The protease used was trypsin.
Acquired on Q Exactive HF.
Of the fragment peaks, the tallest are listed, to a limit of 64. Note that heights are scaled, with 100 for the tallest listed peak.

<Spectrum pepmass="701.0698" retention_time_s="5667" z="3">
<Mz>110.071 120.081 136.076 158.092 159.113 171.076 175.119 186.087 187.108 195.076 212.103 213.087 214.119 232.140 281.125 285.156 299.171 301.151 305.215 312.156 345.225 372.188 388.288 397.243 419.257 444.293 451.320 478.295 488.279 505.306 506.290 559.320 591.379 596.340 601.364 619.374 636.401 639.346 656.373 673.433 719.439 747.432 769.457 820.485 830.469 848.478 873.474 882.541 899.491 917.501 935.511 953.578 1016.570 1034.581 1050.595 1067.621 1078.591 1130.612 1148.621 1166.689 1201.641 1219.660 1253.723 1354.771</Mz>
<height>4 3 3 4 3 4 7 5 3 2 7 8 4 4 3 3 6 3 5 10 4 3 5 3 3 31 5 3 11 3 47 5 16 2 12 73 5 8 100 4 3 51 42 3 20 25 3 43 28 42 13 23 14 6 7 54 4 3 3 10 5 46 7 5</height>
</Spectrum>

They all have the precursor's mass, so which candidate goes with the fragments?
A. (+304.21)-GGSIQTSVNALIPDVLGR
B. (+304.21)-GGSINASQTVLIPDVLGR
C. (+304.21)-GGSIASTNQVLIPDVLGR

Answer: A, (+304.21)-GGSIQTSVNALIPDVLGR.

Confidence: very strong, 99%
Matched peaks: 158.092: y1-NH3; 159.113: int. SV-CO; 175.119: y1; 186.087: int. NA; 187.108: int. SV; 213.087: int. PD; 214.119: int. VN; 232.140: y2; 285.156: int. VNA; 299.171: int. NAL; 301.151: int. SVN; 305.215: whole tag; 312.156: int. PDV; 345.225: y3; 372.188: int. SVNA; 419.257: b2; 444.293: y4; 478.295: a3; 488.279: b3-H2O; 506.290: b3; 559.320: y5; 591.379: a4; 601.364: b4-H2O; 619.374: b4; 639.346: y6-NH3; 656.373: y6; 719.439: a5; 747.432: b5; 769.457: y7; 820.485: a6; 830.469: b6-H2O; 848.478: b6; 882.541: y8; 917.501: b7-H2O; 935.511: b7; 953.578: y9; 1016.570: b8-H2O; 1034.581: b8; 1050.595: y10-NH3; 1067.621: y10; 1130.612: b9-H2O; 1148.621: b9; 1166.689: y11; 1201.641: b10-H2O; 1219.660: b10; 1253.723: y12; 1354.771: y13